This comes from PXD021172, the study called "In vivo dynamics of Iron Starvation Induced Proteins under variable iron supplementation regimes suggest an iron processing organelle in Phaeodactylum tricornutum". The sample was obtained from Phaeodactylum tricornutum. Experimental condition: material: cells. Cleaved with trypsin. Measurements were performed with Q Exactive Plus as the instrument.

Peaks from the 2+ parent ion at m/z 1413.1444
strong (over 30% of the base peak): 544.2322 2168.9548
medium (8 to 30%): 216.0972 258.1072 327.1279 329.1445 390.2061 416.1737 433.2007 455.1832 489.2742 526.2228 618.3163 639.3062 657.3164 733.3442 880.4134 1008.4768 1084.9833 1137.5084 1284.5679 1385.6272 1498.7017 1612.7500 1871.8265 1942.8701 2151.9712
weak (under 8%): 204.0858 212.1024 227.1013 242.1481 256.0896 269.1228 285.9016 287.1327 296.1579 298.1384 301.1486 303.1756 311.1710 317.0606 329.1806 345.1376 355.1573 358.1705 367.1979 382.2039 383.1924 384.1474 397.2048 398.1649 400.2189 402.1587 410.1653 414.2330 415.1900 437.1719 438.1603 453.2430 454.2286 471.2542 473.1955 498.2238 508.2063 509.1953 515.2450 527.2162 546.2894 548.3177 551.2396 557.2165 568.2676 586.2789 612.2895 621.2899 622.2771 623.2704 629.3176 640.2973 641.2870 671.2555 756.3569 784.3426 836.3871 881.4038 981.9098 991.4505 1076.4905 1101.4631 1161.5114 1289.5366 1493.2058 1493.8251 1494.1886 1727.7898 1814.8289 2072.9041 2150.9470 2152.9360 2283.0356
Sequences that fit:
1. AADASQIPEAGSDNLTFEQFDEVSQR (confidence 0.99)
Elemental formula: C119H181N33O47
Precursor mass error: -1.6 ppm
From protein: Uncharacterized protein (PHATRDRAFT_45653, B7FYE8)
Measured neutral mass: 2824.274 Da
Assigned peaks: y(2) (303.1756) | y(3) (390.2061) | y(4) (489.2742) | y(5) (618.3163) | y(6) (733.3442) | y(7) (880.4134) | y(8) (1008.4768) | y(9) (1137.5084) | y(10) (1284.5679) | y(11) (1385.6272) | y(12) (1498.7017) | y(13) (1612.7500) | y(14) (1727.7898) | y(15) (1814.8289) | y(16) (1871.8265) | y(17) (1942.8701) | y(19) (2168.9548) | y(19)^2 (1084.9833) | b(3) (258.1072) | b(4) (329.1445) | b(5) (416.1737) | b(6) (544.2322) | b(7) (657.3164) | y(8)-NH3 (991.4505) | y(19)-H2O (2150.9470) | b(5)-H2O (398.1649) | b(6)-H2O (526.2228) | b(7)-H2O (639.3062) | b(7)-NH3 (640.2973) | a(4) (301.1486) | a(7) (629.3176) | int SQ (216.0972) | int PE (227.1013) | int QI (242.1481) | int ASQ-H2O (269.1228) | int ASQ (287.1327) | int PEA (298.1384) | int SQI-H2O (311.1710) | int SQI (329.1806) | int ADAS (345.1376) | int PEAG (355.1573) | int ASQI (400.2189) | int DASQ (402.1587) | int PEAGSD (557.2165)